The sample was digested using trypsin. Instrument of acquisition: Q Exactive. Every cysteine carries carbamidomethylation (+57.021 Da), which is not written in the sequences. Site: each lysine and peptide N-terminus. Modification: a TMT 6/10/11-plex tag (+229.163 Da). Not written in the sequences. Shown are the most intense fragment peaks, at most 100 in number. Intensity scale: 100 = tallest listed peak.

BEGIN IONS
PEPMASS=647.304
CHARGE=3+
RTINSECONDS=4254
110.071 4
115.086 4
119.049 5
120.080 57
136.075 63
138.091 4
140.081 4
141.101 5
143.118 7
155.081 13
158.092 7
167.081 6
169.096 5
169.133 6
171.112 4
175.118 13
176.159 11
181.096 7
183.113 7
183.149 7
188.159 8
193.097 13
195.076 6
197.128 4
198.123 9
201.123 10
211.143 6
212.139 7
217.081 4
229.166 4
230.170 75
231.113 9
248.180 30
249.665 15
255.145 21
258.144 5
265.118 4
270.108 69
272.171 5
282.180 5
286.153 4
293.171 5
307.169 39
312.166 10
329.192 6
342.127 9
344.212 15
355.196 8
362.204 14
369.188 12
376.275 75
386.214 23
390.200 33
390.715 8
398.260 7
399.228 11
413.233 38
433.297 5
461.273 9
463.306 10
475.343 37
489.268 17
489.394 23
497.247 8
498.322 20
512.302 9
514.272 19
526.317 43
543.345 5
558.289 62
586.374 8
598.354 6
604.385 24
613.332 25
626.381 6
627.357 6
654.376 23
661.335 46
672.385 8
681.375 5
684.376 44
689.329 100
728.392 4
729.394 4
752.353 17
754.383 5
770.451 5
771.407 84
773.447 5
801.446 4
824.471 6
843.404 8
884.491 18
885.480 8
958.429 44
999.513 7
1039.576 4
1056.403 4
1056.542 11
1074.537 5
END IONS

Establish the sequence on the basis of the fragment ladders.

Precursor m/z 647.304, charge 3+, neutral mass 1938.890 Da.

y-ion ladder, read starting at the C-terminus, from H2O plus a proton (19.018):
y1 175.118: +156.100 = R
y2 272.171: +97.053 = P
y3 329.192: +57.021 = G
y4 386.214: +57.022 = G
y5 514.272: +128.058 = Q
y6 627.357: +113.085 = L/I
y7 684.376: +57.019 = G
y8 771.407: +87.031 = S
y9 884.491: +113.084 = L/I
y10 999.513: +115.022 = D
y11 1056.542: +57.029 = G
Remaining mass between the last y ion and MH+: 883.36 = a stretch of undetermined residues

Here is the b series, read from the N-terminus and starting from a proton (1.007):
b1 390.200: +389.193 = C(+57.02) with the terminal +229.16
b2 489.268: +99.068 = V
b ion 1056.403: +567.135 = a stretch of undetermined residues

The complement of y 1056.542 lies 395.09 from b 489.268: a stretch of undetermined residues

These singly charged ions give only part of the sequence: CV{395.09}GDLSGLQGGPR. L = Leu or Ile.

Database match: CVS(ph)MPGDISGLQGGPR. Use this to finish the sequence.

S(ph)MP accounts for the 395.09 gap (calc. 395.092).
Peptide mass: 1938.890 Da (calculated).

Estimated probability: 99%
Peak assignments:
158.092,y1-NH3
175.118,y1
230.170,tag ion
255.145,y2-NH3
258.144,int ISG
270.108,int PGD
272.171,y2
312.166,y3-NH3
329.192,y3
362.204,a1
369.188,y4-NH3
386.214,y4
390.200,b1
461.273,a2
489.268,b2
497.247,y5-NH3
514.272,y5
558.289,b3-H3PO4
627.357,y6
684.376,y7
689.329,b4-H3PO4
754.383,y8-NH3
771.407,y8
843.404,b6-H3PO4
884.491,y9
958.429,b7-H3PO4
999.513,y10
1056.403,b7
1056.542,y11